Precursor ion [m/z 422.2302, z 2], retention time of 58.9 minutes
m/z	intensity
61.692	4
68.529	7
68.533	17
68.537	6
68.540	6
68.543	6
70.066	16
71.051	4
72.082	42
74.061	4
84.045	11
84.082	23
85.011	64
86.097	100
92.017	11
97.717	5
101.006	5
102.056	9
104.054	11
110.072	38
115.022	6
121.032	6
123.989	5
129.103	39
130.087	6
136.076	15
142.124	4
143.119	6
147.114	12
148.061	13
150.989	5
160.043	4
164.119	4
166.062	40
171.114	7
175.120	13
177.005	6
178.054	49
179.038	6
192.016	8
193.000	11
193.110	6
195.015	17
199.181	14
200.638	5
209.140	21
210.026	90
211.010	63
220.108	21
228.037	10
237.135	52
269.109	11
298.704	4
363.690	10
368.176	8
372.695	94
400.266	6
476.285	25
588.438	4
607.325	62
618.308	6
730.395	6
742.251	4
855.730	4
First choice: VHMTSLR - 0.95
Mods: none | Error: +3.1 ppm | Bonds covered: 4 of 6 | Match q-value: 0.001 | Neutral mass: 842.446 Da | Residues the ladder does not order: T4-L6
Annotation:
- 72.082: V immonium
- 74.061: T immonium
- 86.097: L/I immonium
- 104.054: M immonium
- 110.072: H immonium
- 175.120: y1
- 209.140: a2
- 237.135: b2
- 363.690: y6-18(2+)
- 368.176: b3
- 372.695: y6(2+)
- 476.285: y4
- 607.325: y5

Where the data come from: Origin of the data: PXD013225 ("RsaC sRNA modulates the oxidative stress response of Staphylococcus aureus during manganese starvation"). The sample was sourced from Staphylococcus aureus. The study examines how the atypical small RNA RsaC of Staphylococcus aureus controls the oxidative stress response, manganese import and nutritional immunity. Label-free proteomics compared cytoplasmic proteins of tested strains grown for 6 h in BHI or in manganese-depleted (chelex-treated) BHI with or without added MnCl2. Sample conditions: material: cytoplasmic proteins; method: label-free nanoLC-MS/MS. The proteins underwent trypsin digestion.